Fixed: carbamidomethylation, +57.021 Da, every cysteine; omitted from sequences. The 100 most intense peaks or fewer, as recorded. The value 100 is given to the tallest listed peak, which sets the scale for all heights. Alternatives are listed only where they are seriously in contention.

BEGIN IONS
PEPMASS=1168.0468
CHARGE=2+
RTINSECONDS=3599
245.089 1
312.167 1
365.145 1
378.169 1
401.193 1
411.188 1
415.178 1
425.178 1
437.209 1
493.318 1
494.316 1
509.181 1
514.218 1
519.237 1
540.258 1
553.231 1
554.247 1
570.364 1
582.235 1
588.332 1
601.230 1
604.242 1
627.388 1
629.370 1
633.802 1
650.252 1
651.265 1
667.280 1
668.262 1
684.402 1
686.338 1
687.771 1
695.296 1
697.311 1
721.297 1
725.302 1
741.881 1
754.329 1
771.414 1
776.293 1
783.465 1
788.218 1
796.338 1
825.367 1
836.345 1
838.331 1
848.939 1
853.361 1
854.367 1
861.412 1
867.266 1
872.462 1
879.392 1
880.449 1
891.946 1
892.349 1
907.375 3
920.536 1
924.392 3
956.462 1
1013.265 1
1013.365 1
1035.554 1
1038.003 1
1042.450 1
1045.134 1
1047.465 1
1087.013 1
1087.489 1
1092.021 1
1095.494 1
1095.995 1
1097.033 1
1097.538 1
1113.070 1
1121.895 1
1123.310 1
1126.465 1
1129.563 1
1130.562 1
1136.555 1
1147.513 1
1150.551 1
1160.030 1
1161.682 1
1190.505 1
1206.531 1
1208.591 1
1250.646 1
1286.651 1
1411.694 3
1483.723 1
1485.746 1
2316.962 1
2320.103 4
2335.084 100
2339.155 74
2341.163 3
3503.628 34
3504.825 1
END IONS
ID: FNYQNWAPGQPSNSDHFVVK
How sure: about even, 60%
Ion assignments: 245.09 b(2)-NH3; 425.18 b(3); 553.23 b(4); 629.37 y(5); 650.25 b(5)-NH3; 667.28 b(5); 741.88 y(14)++; 825.37 a(6); 836.35 b(6)-NH3; 853.36 b(6); 891.95 y(16)++; 907.38 b(7)-NH3; 924.39 b(7); 1129.56 y(10); 1130.56 y(10) isotope; 1206.53 b(10); 1411.69 y(13); 2335.08 prec

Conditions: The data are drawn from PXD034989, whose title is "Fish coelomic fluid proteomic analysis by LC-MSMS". Enzyme used for proteolysis: trypsin. Spectra from timsTOF Pro.